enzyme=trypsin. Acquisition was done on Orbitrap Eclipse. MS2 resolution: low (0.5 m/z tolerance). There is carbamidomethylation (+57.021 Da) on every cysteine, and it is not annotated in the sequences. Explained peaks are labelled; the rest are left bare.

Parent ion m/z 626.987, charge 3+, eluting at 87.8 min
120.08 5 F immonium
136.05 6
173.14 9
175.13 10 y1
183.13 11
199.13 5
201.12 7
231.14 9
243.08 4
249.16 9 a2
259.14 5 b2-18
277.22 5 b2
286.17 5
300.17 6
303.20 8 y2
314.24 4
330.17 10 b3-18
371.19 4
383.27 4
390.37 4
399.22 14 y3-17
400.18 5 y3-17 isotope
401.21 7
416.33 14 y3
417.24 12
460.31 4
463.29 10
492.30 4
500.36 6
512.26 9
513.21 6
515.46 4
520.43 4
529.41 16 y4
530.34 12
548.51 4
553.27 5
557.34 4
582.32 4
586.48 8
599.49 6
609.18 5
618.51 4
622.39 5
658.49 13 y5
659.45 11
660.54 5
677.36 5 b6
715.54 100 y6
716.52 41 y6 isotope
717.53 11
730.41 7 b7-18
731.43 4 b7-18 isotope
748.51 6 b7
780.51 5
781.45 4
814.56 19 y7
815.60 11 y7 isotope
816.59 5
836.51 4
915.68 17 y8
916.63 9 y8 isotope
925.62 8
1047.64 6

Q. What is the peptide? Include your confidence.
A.
1. EFASLEASETVGELLQR 99%

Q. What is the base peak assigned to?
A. m/z 715.54 is labelled y6, which refers to the last 6 residues (GELLQR), charge 1+.

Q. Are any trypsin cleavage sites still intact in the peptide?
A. None present.

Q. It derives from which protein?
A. Bacterial surface antigen (D15) domain-containing protein (TGME49_205570, A0A125YGM2), residues 58 to 74.

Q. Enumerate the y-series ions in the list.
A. y1, y2, y3, y4, y5, y6, y7 and y8.